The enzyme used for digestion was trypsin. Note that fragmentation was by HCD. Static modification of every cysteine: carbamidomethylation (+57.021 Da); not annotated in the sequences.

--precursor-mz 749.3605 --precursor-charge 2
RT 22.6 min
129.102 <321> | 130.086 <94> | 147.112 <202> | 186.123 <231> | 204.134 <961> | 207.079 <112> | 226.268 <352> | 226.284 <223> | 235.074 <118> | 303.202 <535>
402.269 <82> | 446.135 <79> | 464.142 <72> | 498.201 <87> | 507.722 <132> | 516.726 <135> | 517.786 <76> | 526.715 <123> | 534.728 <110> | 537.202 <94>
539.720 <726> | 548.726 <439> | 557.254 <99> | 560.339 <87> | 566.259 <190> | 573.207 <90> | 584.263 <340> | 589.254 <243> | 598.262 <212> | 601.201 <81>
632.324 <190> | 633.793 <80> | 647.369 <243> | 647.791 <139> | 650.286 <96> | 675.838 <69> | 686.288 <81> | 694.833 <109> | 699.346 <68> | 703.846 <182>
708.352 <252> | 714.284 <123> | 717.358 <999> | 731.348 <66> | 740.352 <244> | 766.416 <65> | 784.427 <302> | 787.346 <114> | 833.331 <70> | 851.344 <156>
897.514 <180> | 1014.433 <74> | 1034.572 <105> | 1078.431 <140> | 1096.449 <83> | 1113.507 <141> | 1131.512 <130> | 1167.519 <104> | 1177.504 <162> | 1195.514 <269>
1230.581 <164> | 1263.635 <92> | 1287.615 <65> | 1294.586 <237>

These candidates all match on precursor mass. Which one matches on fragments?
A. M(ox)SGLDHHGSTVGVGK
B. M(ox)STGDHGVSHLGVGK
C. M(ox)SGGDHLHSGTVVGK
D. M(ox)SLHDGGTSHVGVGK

C, namely M(ox)SGGDHLHSGTVVGK. b and y ion matches: 14 for A, 11 for B, 25 for C and 13 for D.

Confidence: 0.99
Explained peaks: 129.102 y1-H2O, 130.086 y1-NH3, 147.112 y1, 186.123 y2-H2O, 204.134 y2, 207.079 a2, 235.074 b2, 303.202 y3, 402.269 y4, 446.135 b5-H2O, 464.142 b5, 498.201 b10²⁺, 517.786 y10²⁺, 537.202 b6-CH4SO, 539.720 b11-H2O²⁺, 548.726 b11²⁺, 560.339 y6, 573.207 a6, 589.254 b12-H2O²⁺, 598.262 b12²⁺, 601.201 b6, 632.324 y13²⁺, 647.369 y7, 647.791 b13²⁺, 650.286 b7-CH4SO, 675.838 y14²⁺, 686.288 a7, 714.284 b7, 717.358 prec-CH4SO²⁺, 740.352 prec-H2O²⁺, 766.416 y8-H2O, 784.427 y8, 787.346 b8-CH4SO, 833.331 b8-H2O, 851.344 b8, 897.514 y9, 1034.572 y10, 1078.431 b11-H2O, 1096.449 b11, 1131.512 b12-CH4SO, 1167.519 a12, 1177.504 b12-H2O, 1195.514 b12, 1230.581 b13-CH4SO, 1263.635 y13, 1294.586 b13